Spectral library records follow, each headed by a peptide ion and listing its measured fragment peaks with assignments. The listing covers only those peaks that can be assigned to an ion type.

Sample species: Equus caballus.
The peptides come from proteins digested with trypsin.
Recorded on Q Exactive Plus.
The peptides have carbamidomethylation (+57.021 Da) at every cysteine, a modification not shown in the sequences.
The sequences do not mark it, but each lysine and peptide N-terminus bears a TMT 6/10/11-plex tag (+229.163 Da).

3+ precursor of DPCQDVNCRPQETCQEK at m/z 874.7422
230.170 (67)(whole tag)  345.197 (100)(b1)
376.275 (17)(y1)  501.176 (6)(PCQD internal)
505.318 (6)(y2)  602.282 (5)(b3)
624.806 (4)(y8^2+)  633.378 (6)(y3)
687.810 (6)(b9^2+)  730.338 (5)(b4)
782.865 (5)(y10^2+)  793.408 (6)(y4)
845.366 (31)(b5)  869.066 (11)(prec-NH3^3+)
889.428 (27)(y12^2+)  894.455 (11)(y5)
944.432 (6)(b6)  1058.479 (4)(b7)
1131.002 (4)(y16-NH3^2+)  1139.513 (50)(y16^2+)
1248.606 (17)(y8)  1357.597 (4)(b9-NH3)
Confidence: secure

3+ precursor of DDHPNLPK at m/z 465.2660
110.071 (27)(imm. H)  184.108 (16)(PN-CO internal)
212.103 (58)(PN internal)  230.170 (32)(whole tag)
237.167 (10)(y2^2+)  253.093 (2)(DH internal)
299.144 (11)(b3^2+)  325.186 (6)(PNL internal)
345.196 (11)(b1)  347.671 (3)(b4^2+)
376.275 (34)(y1)  395.686 (2)(b5-H2O^2+)
399.257 (2)(y5^2+)  404.692 (31)(b5^2+)
455.317 (1)(y2-H2O)  459.588 (1)(prec-NH3^3+)
460.223 (78)(b2)  473.328 (100)(y2)
568.398 (2)(y3-H2O)  569.287 (22)(a3)
579.274 (3)(b3-H2O)  586.412 (7)(y3)
597.282 (51)(b3)  683.425 (2)(y4-NH3)
700.452 (5)(y4)  797.506 (3)(y5)
808.373 (2)(b5)
Confidence: secure

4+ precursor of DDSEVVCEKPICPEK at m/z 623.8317
102.055 (11)(imm. E)  133.043 (18)(imm. C(cam))
230.170 (100)(whole tag)  301.689 (7)(y3^2+)
376.275 (34)(y1)  460.221 (6)(b2)
487.308 (9)(y2-H2O)  505.319 (8)(y2)
602.371 (33)(y3)  647.338 (9)(CEK internal)
648.301 (5)(a4)  665.398 (4)(y7^2+)
676.297 (30)(b4)  747.375 (9)(a5)
760.888 (12)(b9^2+)  762.408 (7)(y4)
775.367 (26)(b5)  809.943 (7)(y9^2+)
859.464 (6)(y10^2+)  874.436 (9)(b6)
972.530 (6)(y6)
Confidence: secure

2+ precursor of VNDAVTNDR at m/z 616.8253
112.087 (12)(imm. R-NH3)  158.092 (6)(y1-NH3)
175.119 (63)(y1)  230.170 (100)(whole tag)
273.118 (6)(y2-NH3)  301.242 (12)(a1)
329.237 (10)(b1)  387.162 (5)(y3-NH3)
558.308 (29)(b3)  608.311 (5)(prec-NH3^2+)
611.339 (5)(b4-H2O)  629.343 (17)(b4)
675.340 (26)(y6)  728.413 (12)(b5)
904.408 (10)(y8)
Confidence: secure

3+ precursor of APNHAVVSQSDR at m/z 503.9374
101.071 (11)(imm. Q)  110.071 (100)(imm. H)
112.087 (8)(imm. R-NH3)  158.092 (6)(y1-NH3)
175.119 (25)(y1)  230.170 (46)(whole tag)
273.212 (6)(a1)  301.207 (16)(b1)
316.670 (12)(b4-NH3^2+)  325.184 (37)(b4^2+)
360.702 (13)(b5^2+)  484.311 (5)(a3)
512.306 (42)(b3)  592.267 (10)(y5)
691.336 (14)(y6)  790.403 (17)(y7)
861.434 (9)(y8)
Confidence: secure

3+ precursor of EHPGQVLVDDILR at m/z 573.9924
101.071 (39)(imm. Q)  102.055 (8)(imm. E)
110.072 (21)(imm. H)  155.081 (11)(PG internal)
158.092 (9)(y1-NH3)  175.119 (33)(y1)
185.165 (9)(VL-CO internal)  186.087 (7)(GQ internal)
213.160 (7)(VL internal)  230.170 (48)(whole tag)
248.639 (8)(b2^2+)  271.178 (9)(y2-NH3)
283.140 (34)(PGQ internal)  325.677 (28)(b4^2+)
330.129 (8)(VDD internal)  331.217 (10)(a1)
359.212 (48)(b1)  389.705 (59)(b5^2+)
401.287 (24)(y3)  439.240 (18)(b6^2+)
443.215 (6)(LVDD internal)  468.277 (25)(a2)
496.271 (100)(b2)  516.314 (22)(y4)
631.340 (20)(y5)  650.346 (16)(b4)
730.407 (31)(y6)  778.404 (8)(b5)
843.492 (36)(y7)  942.566 (14)(y8)
1127.636 (8)(y10)
Confidence: secure